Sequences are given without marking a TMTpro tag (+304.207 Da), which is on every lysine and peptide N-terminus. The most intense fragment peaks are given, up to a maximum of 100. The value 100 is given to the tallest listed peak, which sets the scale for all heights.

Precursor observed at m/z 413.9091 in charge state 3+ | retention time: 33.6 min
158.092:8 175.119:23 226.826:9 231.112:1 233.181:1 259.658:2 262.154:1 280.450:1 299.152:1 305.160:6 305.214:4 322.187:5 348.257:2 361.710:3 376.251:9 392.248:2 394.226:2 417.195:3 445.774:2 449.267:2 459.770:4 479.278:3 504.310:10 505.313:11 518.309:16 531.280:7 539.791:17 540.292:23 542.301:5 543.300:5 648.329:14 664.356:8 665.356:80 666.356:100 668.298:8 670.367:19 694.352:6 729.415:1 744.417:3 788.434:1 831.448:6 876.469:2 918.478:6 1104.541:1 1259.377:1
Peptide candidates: {"SSSRPVFR": "high, 99%"}
Molecular formula: C48[13C]7H91N15[15N]2O15; Calculated monoisotopic mass: 1238.7056 Da; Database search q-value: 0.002; Neutral mass: 1238.705 Da
Peaks accounted for:
- y1-NH3, 158.092
- y1, 175.119
- y4(2+), 259.658
- y2-NH3, 305.160
- whole tag, 305.214
- y2, 322.187
- b4(2+), 361.710
- b1, 392.248
- b6(2+), 459.770
- b2, 479.278
- y4, 518.309
- y6-NH3, 744.417
- y7-NH3, 831.448

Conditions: The proteins had been digested by trypsin. Data acquired on Orbitrap Fusion Lumos.